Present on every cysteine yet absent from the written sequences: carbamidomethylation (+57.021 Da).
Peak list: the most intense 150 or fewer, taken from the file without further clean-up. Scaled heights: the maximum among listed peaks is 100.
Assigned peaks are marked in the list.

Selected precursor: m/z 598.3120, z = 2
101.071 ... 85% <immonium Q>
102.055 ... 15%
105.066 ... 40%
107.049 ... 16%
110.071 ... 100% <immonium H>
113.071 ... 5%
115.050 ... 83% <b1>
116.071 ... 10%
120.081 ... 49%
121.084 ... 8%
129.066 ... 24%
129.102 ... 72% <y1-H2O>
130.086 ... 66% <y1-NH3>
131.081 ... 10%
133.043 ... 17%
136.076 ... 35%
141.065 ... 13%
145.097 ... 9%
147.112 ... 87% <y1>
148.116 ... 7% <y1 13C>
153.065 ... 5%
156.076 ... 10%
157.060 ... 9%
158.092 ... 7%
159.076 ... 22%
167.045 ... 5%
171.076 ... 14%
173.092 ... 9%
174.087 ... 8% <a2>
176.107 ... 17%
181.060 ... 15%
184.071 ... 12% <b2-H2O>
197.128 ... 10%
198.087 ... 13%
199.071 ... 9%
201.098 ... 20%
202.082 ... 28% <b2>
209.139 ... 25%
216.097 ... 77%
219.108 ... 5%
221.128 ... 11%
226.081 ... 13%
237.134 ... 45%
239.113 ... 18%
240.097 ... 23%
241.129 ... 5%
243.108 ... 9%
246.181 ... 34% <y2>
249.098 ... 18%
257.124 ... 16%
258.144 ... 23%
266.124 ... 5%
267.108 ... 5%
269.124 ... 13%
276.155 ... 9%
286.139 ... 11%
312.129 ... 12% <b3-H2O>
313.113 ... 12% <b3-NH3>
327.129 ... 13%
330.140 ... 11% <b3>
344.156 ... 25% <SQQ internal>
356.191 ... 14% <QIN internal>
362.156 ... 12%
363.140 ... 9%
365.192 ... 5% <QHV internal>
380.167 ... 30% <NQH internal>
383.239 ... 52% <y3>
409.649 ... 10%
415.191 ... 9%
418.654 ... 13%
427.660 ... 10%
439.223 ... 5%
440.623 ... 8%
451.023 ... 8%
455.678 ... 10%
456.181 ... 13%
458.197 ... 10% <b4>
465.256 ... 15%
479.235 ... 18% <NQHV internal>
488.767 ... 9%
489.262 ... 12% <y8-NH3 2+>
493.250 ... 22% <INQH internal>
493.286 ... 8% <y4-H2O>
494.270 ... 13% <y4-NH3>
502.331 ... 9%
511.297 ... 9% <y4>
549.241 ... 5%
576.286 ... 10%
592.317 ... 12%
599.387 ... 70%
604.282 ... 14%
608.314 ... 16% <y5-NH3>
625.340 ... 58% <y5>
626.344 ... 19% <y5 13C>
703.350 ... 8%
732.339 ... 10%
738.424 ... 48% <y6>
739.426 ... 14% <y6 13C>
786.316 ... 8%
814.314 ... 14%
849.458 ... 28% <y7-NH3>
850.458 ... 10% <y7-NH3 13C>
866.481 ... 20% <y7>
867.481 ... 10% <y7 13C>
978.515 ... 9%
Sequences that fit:
  (+43.01)-ASQQINQHVK | fairly confident
Molecular formula: C49H82N18O17
Error: -0.9 ppm
Matched intensity: 50%
Backbone bonds with an ion: 9 of 9
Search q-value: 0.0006
Protein's organism: Rattus norvegicus
Neutral mass: 1194.609 Da
Residues the ladder does not order: none

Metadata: Sample source (organism): Rattus norvegicus. Recorded for this sample: method: nanoLC-MS/MS, data-dependent acquisition, label-free. The sample was digested using trypsin.